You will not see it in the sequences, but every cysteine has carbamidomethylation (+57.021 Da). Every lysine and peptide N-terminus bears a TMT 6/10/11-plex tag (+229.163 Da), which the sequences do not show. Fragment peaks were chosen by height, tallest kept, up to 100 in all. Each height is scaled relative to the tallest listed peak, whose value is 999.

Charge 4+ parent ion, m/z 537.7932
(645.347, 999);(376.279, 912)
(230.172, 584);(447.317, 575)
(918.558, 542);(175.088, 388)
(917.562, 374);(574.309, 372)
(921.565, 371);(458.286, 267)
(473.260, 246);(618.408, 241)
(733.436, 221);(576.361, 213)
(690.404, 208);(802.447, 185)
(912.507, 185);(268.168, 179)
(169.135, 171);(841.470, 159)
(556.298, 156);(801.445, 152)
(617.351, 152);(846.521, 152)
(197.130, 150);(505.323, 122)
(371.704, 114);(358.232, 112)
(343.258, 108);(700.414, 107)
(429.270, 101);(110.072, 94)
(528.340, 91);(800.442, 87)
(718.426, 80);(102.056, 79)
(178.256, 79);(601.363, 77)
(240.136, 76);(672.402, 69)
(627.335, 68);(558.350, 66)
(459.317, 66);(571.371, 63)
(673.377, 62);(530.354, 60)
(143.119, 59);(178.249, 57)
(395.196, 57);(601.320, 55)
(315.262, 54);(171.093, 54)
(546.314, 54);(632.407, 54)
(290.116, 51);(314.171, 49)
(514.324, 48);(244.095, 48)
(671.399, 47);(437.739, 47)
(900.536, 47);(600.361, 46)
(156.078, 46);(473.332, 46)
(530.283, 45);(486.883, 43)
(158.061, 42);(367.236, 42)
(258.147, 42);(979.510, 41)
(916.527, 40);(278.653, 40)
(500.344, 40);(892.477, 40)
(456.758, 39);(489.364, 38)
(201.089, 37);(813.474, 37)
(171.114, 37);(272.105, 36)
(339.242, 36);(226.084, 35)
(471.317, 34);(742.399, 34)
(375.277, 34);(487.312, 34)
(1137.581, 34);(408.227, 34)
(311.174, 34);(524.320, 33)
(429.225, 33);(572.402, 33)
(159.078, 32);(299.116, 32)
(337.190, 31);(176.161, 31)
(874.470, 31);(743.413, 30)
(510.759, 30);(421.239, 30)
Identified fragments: 645.347 is b4; 376.279 is y1; 230.172 is whole tag; 447.317 is y2; 574.309 is b3; 473.260 is b2; 576.361 is y3; 690.404 is y4; 912.507 is b7; 268.168 is int APV; 841.470 is b6; 556.298 is b3-H2O; 617.351 is a4; 358.232 is b1; 102.056 is imm. E; 240.136 is int AVS-H2O; 627.335 is b4-H2O; 558.350 is y3-H2O; 673.377 is y4-NH3; 546.314 is a3; 437.739 is y5-H2O++; 367.236 is int PVAV; 258.147 is int AVS; 979.510 is y6; 892.477 is y5; 813.474 is a6; 742.399 is b5; 1137.581 is y8; 337.190 is y4-NH3++; 874.470 is y5-H2O
Best match: QDTAPVAVSASW[Oxidation]NEAK
Reliability: very likely
Calculated monoisotopic mass: 2147.1264 Da | Share of listed intensity explained: 48% | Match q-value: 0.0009 | Protein match: Putative cell wall binding repeat 2-containing protein (Dhaf_4483, B8FWI6) | Protein positions: 343-358 | Species: Desulfitobacterium hafniense

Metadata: The biological material was derived from Desulfitobacterium hafniense DCB-2. The sample: strain: DCB-2; material: cells; extract: OFF-Gel peptide fraction; fraction: 02. Digestion enzyme: trypsin. Instrument: Orbitrap Fusion Lumos (fragmentation by HCD).